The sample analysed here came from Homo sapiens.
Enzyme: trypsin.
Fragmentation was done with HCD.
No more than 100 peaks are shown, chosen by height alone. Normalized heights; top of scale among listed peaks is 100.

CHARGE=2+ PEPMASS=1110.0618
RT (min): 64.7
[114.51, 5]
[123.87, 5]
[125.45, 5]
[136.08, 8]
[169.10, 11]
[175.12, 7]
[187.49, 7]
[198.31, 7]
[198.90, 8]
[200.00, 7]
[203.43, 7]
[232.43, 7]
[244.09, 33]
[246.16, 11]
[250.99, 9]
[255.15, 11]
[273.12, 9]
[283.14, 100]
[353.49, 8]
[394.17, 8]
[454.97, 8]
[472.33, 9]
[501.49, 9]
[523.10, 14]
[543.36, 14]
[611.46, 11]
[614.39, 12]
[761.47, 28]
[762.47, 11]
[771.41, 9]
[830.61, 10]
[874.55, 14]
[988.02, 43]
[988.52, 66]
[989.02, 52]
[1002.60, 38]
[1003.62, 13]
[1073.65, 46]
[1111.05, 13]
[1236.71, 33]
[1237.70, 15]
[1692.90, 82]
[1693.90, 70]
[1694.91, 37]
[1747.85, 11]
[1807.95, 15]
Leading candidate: DQPANPTEEYAQLFAALIAR via the M+1 peak, good, 90%
Mods: none; Molecular formula: C99H152N26O32; Bond coverage: 12 of 19; Measured neutral mass: 2218.109 Da (M+1 peak)
Annotation: 136.08 is imm Y, 169.10 is internal PA, 175.12 is y1, 244.09 is b2, 246.16 is y2, 283.14 is internal PAN, 394.17 is b4-H2O, 472.33 is y4, 543.36 is y5, 614.39 is y6, 761.47 is y7, 762.47 is y7 iso1, 874.55 is y8, 988.02 is y18 2+, 988.52 is y18 2+ iso1, 989.02 is y18 2+ iso2, 1002.60 is y9, 1073.65 is y10, 1236.71 is y11, 1237.70 is y11 iso1, 1692.90 is y15, 1693.90 is y15 iso1, 1694.91 is y15 iso2